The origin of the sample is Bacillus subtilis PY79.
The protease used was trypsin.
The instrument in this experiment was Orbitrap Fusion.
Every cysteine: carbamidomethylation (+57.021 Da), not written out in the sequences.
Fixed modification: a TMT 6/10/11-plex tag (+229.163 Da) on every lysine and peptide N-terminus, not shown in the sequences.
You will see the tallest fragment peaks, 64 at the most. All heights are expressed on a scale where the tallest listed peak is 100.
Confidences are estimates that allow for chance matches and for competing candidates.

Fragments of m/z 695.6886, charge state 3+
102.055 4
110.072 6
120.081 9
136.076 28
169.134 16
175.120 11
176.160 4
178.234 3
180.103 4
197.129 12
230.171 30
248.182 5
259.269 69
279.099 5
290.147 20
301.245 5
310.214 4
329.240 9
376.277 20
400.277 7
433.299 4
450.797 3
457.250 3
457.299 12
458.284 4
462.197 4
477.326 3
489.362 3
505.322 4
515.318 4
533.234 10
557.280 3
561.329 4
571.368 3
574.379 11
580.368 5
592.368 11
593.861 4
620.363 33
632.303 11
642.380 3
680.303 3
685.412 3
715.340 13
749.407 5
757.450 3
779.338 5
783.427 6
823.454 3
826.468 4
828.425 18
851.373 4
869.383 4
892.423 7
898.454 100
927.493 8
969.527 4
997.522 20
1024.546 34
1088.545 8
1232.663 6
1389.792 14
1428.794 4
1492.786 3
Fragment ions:
- 136.076: imm Y
- 169.134: int. VP-CO
- 175.120: y1
- 197.129: int. VP
- 230.171: whole tag
- 279.099: int. YD
- 290.147: y2
- 301.245: a1
- 310.214: int. PVL
- 329.240: b1
- 400.277: b2
- 457.250: int. PVLM[+15.9949]
- 457.299: b3
- 462.197: y4
- 533.234: y5
- 592.368: a4
- 620.363: b4
- 632.303: y6
- 715.340: y7-CH4SO
- 779.338: y7
- 783.427: b5
- 828.425: y8-CH4SO
- 892.423: y8
- 898.454: b6
- 927.493: y9-CH4SO
- 969.527: a7
- 997.522: b7
- 1024.546: y10-CH4SO
- 1088.545: y10
ID: VAGYYDVPVLM[+15.9949]VAGDDR
Match confidence: 99%
Modified residues: oxidation on M11 | Chemical formula: C90[13C]4H146N21[15N]O29S | Calculated mass: 2084.0451 Da | Precursor error: -0.6 ppm | Backbone bonds with an ion: 14 of 16 | Protein: D-aminopeptidase (dppA, P26902) | Position in protein: 140-156 | Order not shown by the fragments: P8-V9, G14-D15